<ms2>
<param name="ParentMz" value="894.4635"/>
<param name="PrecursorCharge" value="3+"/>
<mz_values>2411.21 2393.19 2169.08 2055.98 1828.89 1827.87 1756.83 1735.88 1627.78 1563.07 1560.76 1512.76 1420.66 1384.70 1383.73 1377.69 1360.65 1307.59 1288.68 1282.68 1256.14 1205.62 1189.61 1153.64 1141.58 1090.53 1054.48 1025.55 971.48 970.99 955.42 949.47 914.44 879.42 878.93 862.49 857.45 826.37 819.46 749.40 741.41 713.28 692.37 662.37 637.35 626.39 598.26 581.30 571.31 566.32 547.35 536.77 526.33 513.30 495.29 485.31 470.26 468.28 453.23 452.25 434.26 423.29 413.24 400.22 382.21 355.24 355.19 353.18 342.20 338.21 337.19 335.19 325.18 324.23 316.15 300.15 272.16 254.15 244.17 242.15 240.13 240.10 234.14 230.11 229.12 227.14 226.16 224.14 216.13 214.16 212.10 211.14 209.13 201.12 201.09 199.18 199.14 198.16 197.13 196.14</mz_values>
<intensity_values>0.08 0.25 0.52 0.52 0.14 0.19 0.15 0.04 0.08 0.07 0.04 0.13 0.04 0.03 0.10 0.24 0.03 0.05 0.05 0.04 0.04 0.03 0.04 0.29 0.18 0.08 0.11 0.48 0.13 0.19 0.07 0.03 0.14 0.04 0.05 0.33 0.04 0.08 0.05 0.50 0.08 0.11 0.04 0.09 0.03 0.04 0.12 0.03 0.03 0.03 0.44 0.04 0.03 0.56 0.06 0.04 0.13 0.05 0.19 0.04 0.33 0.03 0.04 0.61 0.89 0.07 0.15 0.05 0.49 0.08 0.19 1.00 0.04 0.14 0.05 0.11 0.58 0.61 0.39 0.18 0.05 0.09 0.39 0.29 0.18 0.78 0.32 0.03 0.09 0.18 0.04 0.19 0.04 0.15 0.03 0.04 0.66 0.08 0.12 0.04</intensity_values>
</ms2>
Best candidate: (cam)-LTQLLDLAEDETEKYISDLVTSK, probability 85%
Intensity explained: 70%
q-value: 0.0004
Protein match: PCI domain-containing protein (BJF96_g5360, A0A2J8D104)
Neutral mass: 2680.369 Da
Order taken from the database: S22-K23
Marked peaks: 201.09 -> internal AE, 201.12 -> internal IS, 212.10 -> internal TQ-18, 214.16 -> internal QL-28, 216.13 -> y2-18, 229.12 -> internal LD, 230.11 -> internal TQ, 234.14 -> y2, 242.15 -> internal QL, 244.17 -> a2, 254.15 -> b2-18, 272.16 -> b2, 300.15 -> internal DLA, 316.15 -> internal ISD, 335.19 -> y3, 342.20 -> internal LLD, 382.21 -> b3-18, 400.22 -> b3, 413.24 -> internal LDLA, 434.26 -> y4, 470.26 -> internal QLLD, 485.31 -> a4, 495.29 -> b4-18, 513.30 -> b4, 547.35 -> y5, 626.39 -> b5, 662.37 -> y6, 692.37 -> y12(2+), 741.41 -> b6, 749.40 -> y7, 862.49 -> y8, 878.93 -> y15(2+), 914.44 -> y16(2+), 970.99 -> y17(2+), 1025.55 -> y9, 1141.58 -> y20(2+), 1153.64 -> y10, 1205.62 -> y21(2+), 1256.14 -> y22(2+), 1282.68 -> y11, 1383.73 -> y12, 1512.76 -> y13, 1627.78 -> y14, 1756.83 -> y15, 1827.87 -> y16, 2055.98 -> y18, 2169.08 -> y19, 2393.19 -> y21-17

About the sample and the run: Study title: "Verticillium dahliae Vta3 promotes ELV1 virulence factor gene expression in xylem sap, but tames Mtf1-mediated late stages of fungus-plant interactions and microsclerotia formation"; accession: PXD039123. The sample was obtained from Verticillium dahliae JR2. The sample: strain: JR2; material: mycelium; medium: potato dextrose medium; time: 5 days growth; extract: GFP-Trap pull-down eluate. Digestion was done with trypsin. Recorded on Q Exactive HF. Fragment peaks have been charge-reduced to 1+ wherever their charge could be determined.